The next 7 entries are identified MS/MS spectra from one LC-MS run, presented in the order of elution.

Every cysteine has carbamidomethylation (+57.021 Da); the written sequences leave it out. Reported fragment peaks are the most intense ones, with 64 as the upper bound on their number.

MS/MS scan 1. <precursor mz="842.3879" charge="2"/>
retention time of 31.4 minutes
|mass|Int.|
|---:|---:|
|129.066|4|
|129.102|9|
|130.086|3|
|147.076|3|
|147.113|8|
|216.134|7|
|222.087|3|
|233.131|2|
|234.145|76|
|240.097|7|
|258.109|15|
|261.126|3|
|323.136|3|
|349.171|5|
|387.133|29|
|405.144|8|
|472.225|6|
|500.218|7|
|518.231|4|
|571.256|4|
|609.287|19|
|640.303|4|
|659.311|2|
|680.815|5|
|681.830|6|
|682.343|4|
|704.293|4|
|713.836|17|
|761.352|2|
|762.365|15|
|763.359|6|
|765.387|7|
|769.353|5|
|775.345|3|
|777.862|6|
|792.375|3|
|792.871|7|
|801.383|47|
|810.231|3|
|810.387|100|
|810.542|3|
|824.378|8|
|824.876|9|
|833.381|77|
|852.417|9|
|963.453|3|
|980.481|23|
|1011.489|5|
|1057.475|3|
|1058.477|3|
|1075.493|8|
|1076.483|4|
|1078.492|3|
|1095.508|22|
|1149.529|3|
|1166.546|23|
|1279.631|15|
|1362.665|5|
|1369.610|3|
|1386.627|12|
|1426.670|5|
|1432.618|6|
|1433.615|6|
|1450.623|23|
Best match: EQM(+15.99)LADQSRPYDSK
ID confidence: 99%
Other possibilities: nothing close
Explained peaks: 129.102 y1-H2O+, 130.086 y1-NH3+, 147.113 y1+, 216.134 y2-H2O+, 233.131 int. M(+15.99)L-CO, 234.145 y2+, 240.097 b2-H2O+, 258.109 b2+, 261.126 int. M(+15.99)L, 349.171 y3+, 387.133 b3-H2O+, 405.144 b3+, 500.218 b4-H2O+, 518.231 b4+, 571.256 b5-H2O+, 609.287 y5+, 704.293 b6+, 713.836 y12++, 765.387 y6+, 769.353 y13-NH3++, 777.862 y13++, 810.387 precursor-CH4SO++, 833.381 precursor-H2O++, 852.417 y7+, 963.453 y8-NH3+, 980.481 y8+, 1011.489 b9-CH4SO+, 1057.475 b9-H2O+, 1058.477 b9-H2O+ iso1, 1075.493 b9+, 1078.492 y9-NH3+, 1095.508 y9+, 1149.529 y10-NH3+, 1166.546 y10+, 1279.631 y11+, 1362.665 y12-CH4SO+, 1386.627 b12-CH4SO+, 1426.670 y12+, 1432.618 b12-H2O+, 1433.615 b12-NH3+, 1450.623 b12+

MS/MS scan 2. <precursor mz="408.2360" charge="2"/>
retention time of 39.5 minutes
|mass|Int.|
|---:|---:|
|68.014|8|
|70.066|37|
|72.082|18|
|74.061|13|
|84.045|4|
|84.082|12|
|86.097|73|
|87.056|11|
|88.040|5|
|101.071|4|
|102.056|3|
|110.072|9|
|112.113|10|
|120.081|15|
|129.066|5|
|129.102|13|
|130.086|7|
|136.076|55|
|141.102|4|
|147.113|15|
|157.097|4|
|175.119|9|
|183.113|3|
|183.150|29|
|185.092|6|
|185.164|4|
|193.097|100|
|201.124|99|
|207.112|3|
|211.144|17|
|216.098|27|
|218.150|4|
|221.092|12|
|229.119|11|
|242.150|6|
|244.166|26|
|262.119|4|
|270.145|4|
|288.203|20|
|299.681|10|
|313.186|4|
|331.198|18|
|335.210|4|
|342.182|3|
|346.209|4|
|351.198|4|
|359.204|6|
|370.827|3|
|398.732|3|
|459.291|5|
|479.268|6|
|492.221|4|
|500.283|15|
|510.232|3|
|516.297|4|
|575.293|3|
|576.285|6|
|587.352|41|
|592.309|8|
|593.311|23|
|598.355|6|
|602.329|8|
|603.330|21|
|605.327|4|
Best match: DLGAIQAK
ID confidence: 98%
Other possibilities: nothing close
Explained peaks: 84.045 imm. Q-NH3, 84.082 imm. K-NH3, 86.097 imm. L/I, 88.040 a1+, 101.071 imm. Q, 129.102 y1-H2O+, 130.086 y1-NH3+, 147.113 y1+, 201.124 a2+, 218.150 y2+, 229.119 b2+, 242.150 int. LGA, 313.186 int. AIQ, 346.209 y3+, 459.291 y4+, 587.352 y6+

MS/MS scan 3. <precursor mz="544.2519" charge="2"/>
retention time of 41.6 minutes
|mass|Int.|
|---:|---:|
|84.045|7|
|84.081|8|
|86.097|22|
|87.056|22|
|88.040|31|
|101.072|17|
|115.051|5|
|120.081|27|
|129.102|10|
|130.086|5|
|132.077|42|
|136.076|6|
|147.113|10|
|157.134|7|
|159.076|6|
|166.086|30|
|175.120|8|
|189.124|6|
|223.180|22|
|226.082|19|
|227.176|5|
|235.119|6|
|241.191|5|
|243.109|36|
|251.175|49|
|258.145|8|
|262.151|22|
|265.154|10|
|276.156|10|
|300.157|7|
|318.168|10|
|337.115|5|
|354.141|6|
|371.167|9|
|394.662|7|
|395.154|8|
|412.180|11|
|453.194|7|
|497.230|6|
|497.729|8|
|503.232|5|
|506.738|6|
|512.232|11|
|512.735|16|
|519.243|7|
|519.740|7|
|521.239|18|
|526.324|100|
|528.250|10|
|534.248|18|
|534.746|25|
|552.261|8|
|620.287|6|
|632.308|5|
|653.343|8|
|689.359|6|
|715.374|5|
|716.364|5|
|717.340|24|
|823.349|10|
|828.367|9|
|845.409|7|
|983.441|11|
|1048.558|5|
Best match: NQQPHAM(+15.99)VF
ID confidence: 99%
Other possibilities: nothing close
Explained peaks: 84.045 imm. Q-NH3, 87.056 a1+, 101.072 imm. Q, 120.081 imm. F, 166.086 y1+, 226.082 b2-NH3+, 243.109 b2+, 265.154 y2+, 354.141 b3-NH3+, 371.167 b3+, 412.180 b7++, 453.194 int. PHAM(+15.99), 552.261 int. PHAM(+15.99)V, 620.287 y5+, 653.343 y6-CH4SO+, 717.340 y6+, 823.349 b7+, 828.367 y7-NH3+

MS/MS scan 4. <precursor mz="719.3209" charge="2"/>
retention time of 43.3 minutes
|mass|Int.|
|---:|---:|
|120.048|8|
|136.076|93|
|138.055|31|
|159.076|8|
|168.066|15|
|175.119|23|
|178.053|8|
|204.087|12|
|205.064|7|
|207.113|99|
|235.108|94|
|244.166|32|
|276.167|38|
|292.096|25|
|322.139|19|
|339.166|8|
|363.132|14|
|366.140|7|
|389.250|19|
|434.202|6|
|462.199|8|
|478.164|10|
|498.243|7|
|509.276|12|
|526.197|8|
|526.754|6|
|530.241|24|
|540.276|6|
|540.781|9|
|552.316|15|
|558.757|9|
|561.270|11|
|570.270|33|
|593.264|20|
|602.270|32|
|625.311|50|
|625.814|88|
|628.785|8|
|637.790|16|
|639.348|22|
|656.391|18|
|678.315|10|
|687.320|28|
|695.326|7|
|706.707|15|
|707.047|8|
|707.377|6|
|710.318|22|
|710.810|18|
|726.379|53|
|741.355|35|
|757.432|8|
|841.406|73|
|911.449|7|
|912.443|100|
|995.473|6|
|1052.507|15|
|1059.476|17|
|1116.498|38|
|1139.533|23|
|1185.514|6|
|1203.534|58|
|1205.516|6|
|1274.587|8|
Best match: YASGM(+15.99)ADSSYITR
ID confidence: 99%
Other possibilities: nothing close
Explained peaks: 136.076 imm. Y, 159.076 int. AS, 175.119 y1+, 205.064 int. GM(+15.99), 207.113 a2+, 235.108 b2+, 276.167 y2+, 292.096 int. SGM(+15.99), 322.139 b3+, 363.132 int. ASGM(+15.99), 389.250 y3+, 462.199 b5-CH4SO+, 498.243 y9-CH4SO++, 526.197 b5+, 526.754 y10-CH4SO++, 530.241 y9++, 552.316 y4+, 558.757 y10++, 570.270 y11-CH4SO++, 593.264 y11-H2O++, 602.270 y11++, 628.785 y12-H2O++, 637.790 y12++, 639.348 y5+, 687.320 precursor-CH4SO++, 710.318 precursor-H2O++, 710.810 precursor-NH3++, 726.379 y6+, 841.406 y7+, 912.443 y8+, 995.473 y9-CH4SO+, 1052.507 y10-CH4SO+, 1059.476 y9+, 1116.498 y10+, 1139.533 y11-CH4SO+, 1185.514 y11-H2O+, 1203.534 y11+

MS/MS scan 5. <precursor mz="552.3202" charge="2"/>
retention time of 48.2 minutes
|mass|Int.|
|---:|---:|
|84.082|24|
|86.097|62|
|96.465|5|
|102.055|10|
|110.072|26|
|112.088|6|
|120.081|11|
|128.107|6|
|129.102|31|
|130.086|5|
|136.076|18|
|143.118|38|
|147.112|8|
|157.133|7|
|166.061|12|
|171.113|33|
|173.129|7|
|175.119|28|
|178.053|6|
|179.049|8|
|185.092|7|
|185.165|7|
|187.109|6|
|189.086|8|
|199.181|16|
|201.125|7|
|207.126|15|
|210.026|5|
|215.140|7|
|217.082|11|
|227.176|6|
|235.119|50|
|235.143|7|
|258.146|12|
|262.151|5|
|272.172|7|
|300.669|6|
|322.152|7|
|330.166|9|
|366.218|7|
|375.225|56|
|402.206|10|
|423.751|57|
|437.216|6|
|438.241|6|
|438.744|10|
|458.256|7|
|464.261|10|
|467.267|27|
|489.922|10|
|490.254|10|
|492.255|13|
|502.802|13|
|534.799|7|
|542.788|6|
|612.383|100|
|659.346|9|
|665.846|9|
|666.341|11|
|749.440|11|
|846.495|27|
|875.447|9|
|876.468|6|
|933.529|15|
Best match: GISPHPINLR
ID confidence: 95%
Other possibilities: nothing close
Explained peaks: 86.097 imm. L/I, 110.072 imm. H, 112.088 imm. R-NH3, 143.118 a2+, 171.113 b2+, 173.129 int. IS-CO, 175.119 y1+, 185.092 int. SP, 201.125 int. IS, 207.126 int. PH-CO, 235.119 int. PH, 258.146 b3+, 322.152 int. SPH, 375.225 y6++, 423.751 y7++, 464.261 a5+, 467.267 y8++, 492.255 b5+, 612.383 y5+, 749.440 y6+, 846.495 y7+, 933.529 y8+

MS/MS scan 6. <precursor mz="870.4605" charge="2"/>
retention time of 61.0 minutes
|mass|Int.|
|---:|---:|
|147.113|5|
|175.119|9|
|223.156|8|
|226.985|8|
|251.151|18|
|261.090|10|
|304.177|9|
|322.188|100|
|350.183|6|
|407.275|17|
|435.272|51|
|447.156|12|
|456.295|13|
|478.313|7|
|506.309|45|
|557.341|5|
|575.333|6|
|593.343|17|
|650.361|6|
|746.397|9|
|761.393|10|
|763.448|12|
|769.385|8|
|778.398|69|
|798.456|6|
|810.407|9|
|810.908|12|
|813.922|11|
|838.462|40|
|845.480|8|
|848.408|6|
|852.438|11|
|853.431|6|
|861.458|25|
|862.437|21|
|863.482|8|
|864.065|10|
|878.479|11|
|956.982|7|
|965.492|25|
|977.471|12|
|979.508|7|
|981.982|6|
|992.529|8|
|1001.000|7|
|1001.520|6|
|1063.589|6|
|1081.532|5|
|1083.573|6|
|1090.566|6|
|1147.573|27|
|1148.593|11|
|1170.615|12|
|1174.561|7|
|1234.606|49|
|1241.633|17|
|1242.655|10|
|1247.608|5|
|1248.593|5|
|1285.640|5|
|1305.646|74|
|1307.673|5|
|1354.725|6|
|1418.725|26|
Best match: IAHLASGLDTGM(+15.99)TPIAR
ID confidence: 99%
Other possibilities: nothing close
Explained peaks: 175.119 y1+, 223.156 int. HL-CO, 251.151 int. HL, 304.177 b3-H2O+, 322.188 b3+, 407.275 a4+, 435.272 b4+, 456.295 y4+, 478.313 a5+, 506.309 b5+, 557.341 y5+, 575.333 b6-H2O+, 593.343 b6+, 650.361 b7+, 746.397 y15-CH4SO++, 761.393 y7+, 763.448 b8+, 769.385 y15-H2O++, 778.398 y15++, 813.922 y16++, 838.462 precursor-CH4SO++, 861.458 precursor-H2O++, 862.437 y8+, 878.479 b9+, 977.471 y9+, 979.508 b10+, 1083.573 y11-CH4SO+, 1090.566 y10+, 1147.573 y11+, 1170.615 y12-CH4SO+, 1234.606 y12+, 1305.646 y13+, 1354.725 y14-CH4SO+, 1418.725 y14+

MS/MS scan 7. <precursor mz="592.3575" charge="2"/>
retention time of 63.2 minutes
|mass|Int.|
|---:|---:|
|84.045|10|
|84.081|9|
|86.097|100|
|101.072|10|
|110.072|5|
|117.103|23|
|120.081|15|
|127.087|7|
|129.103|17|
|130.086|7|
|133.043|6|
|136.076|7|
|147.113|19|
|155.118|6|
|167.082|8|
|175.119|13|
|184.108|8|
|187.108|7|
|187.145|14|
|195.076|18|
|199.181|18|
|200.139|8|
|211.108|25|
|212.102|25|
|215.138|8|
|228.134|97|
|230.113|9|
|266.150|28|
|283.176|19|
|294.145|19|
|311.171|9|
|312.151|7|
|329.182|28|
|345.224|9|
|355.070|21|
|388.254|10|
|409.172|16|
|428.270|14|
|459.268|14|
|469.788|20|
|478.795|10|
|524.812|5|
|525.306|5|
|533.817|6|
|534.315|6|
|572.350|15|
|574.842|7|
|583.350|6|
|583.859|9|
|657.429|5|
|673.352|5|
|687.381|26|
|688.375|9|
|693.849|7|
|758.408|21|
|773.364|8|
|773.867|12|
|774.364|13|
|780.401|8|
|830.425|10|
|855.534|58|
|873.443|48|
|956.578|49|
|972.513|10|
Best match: VQTPTGLVLQK
ID confidence: 98%
Other possibilities: nothing close
Explained peaks: 84.045 imm. Q-NH3, 84.081 imm. K-NH3, 86.097 imm. L/I, 101.072 imm. Q, 129.103 y1-H2O+, 130.086 y1-NH3+, 147.113 y1+, 200.139 a2+, 211.108 b2-NH3+, 212.102 int. QT-H2O, 228.134 b2+, 230.113 int. QT, 311.171 b3-H2O+, 329.182 b3+, 388.254 y3+, 428.270 y8++, 469.788 y9-H2O++, 478.795 y9++, 533.817 y10-H2O++, 534.315 y10-H2O++ iso1, 583.350 precursor-H2O++, 657.429 y6+, 855.534 y8+, 956.578 y9+

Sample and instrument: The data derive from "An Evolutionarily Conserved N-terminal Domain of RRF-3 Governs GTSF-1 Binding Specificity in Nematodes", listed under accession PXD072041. Species listed for the study: Caenorhabditis briggsae and Pristionchus pacificus. Sample conditions: material: whole animals (gravid adults); genotype: wild type; treatment: IgG control (rabbit IgG); time: adult; extract: immunoprecipitation. Enzyme used for proteolysis: trypsin. The mass spectrometer used was Q Exactive Plus, with HCD as the fragmentation method.